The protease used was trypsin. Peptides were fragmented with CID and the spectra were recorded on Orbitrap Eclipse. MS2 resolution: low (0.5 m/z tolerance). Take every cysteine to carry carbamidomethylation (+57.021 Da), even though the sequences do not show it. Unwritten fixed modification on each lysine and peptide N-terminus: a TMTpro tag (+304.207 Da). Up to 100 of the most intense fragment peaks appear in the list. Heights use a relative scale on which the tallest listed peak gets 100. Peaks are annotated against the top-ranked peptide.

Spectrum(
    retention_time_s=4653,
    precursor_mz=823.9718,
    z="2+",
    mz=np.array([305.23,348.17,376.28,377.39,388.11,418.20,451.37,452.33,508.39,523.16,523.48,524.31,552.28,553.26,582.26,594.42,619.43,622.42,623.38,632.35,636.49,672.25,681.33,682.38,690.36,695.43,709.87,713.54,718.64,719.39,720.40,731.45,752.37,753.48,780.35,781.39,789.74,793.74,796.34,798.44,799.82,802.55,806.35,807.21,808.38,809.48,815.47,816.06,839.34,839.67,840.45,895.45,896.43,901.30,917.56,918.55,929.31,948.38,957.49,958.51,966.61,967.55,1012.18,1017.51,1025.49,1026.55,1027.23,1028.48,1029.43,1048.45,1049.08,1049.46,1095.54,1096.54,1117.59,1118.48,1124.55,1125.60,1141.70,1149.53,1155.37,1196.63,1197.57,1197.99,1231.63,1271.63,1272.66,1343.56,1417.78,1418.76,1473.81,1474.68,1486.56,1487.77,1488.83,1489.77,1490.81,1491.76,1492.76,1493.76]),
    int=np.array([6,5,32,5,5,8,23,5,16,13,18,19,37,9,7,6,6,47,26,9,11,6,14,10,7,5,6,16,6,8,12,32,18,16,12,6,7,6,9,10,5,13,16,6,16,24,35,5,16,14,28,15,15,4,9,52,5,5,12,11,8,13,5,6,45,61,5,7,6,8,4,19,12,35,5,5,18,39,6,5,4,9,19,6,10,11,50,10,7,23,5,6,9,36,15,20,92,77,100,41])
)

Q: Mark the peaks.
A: y1 +K (451.37), y2 +T (552.28), y3 +E (681.33), y4 +A (752.37), y6 +WS (1025.49), y7 +V (1124.55), y8 +F (1271.63), y8²⁺ (636.49), b1 +A (376.28), b2 +F (523.48), b3 +V (622.42), b4 +W (808.38), b5 +S (895.45), b6 +A (966.61), b7 +E (1095.54), b8 +T (1196.63), a3 (594.42), b1 13C (377.39), y1 13C (452.33), y2 13C (553.26), b3 13C (623.38)

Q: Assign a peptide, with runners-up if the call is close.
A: AFVWSAETK
Reliability: 99%

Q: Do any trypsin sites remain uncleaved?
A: Zero.

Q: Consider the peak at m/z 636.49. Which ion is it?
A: m/z: 636.49 | Ion: y8²⁺ | Description: the last 8 residues (FVWSAETK), charge 2+

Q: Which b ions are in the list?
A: b1, b2, b3, b4, b5, b6, b7 and b8.

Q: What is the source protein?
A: Elongation factor G (fusA, A0A291QDD4), residues 188 to 196.